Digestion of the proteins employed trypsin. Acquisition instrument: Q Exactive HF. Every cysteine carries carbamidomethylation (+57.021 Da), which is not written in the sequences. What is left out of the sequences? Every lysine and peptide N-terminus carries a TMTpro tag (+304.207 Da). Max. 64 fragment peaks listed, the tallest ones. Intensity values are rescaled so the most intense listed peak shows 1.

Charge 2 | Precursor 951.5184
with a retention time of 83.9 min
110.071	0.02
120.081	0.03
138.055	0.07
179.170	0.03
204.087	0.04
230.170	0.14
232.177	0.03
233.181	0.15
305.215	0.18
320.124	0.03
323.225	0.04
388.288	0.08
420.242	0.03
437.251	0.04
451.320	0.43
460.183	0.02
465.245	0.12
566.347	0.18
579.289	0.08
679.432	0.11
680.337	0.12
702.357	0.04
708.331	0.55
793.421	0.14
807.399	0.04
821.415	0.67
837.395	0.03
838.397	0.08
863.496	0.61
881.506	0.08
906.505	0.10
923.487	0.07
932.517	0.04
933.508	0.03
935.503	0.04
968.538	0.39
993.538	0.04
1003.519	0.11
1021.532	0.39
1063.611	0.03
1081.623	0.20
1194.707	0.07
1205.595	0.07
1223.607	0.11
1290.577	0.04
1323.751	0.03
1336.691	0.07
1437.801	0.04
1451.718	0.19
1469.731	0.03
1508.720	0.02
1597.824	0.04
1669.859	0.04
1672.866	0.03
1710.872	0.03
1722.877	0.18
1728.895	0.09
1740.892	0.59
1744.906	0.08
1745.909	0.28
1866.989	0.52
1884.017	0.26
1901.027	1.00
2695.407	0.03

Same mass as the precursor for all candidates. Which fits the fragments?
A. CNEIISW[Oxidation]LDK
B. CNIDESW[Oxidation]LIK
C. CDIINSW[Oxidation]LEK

It is A, CNEIISW[Oxidation]LDK. The b and y ions that match come to 17 for A, 7 for B and 4 for C.

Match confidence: 0.90
Assigned peaks:
* 305.215 = intact tag
* 437.251 = a_1
* 451.320 = y_1
* 465.245 = b_1
* 566.347 = y_2
* 579.289 = b_2
* 679.432 = y_3
* 680.337 = a_3
* 708.331 = b_3
* 793.421 = a_4
* 821.415 = b_4
* 863.496 = y_4-H2O
* 881.506 = y_4
* 968.538 = y_5
* 993.538 = a_6
* 1003.519 = b_6-H2O
* 1021.532 = b_6
* 1063.611 = y_6-H2O
* 1081.623 = y_6
* 1194.707 = y_7
* 1205.595 = b_7-H2O
* 1223.607 = b_7
* 1323.751 = y_8
* 1336.691 = b_8
* 1437.801 = y_9
* 1451.718 = b_9